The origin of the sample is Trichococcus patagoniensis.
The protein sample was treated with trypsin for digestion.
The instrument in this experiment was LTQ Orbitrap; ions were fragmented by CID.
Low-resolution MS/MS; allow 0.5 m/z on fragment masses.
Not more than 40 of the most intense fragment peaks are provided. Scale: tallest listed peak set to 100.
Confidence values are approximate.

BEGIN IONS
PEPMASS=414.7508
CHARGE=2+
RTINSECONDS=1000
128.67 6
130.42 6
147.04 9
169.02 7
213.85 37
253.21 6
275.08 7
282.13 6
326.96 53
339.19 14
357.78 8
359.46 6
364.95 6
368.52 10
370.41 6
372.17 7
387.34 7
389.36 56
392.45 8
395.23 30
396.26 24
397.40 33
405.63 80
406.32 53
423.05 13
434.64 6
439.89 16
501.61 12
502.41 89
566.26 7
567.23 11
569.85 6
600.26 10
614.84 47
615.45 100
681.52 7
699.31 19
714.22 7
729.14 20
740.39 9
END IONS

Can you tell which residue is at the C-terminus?
It is lysine (K).

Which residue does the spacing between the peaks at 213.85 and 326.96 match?
The difference is 113.11, which corresponds to leucine or isoleucine (L/I), residue mass 113.08.

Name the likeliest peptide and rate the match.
{"VNLINQK": 0.99}

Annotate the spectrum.
147.04 y1, 275.08 y2, 389.36 y3, 502.41 y4, 615.45 y5, 729.14 y6, 213.85 b2, 326.96 b3, 372.17 y3-NH3, 423.05 b4-NH3, 405.63 parent-H2O 2+

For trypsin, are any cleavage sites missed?
No.

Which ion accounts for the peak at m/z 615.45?
m/z 615.45 is identified as y5, representing the last 5 residues (LINQK), charge 1+.

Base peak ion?
m/z: 615.45 | Ion: y5 | Description: the last 5 residues (LINQK), charge 1+

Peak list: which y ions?
y1, y2, y3, y4, y5 and y6.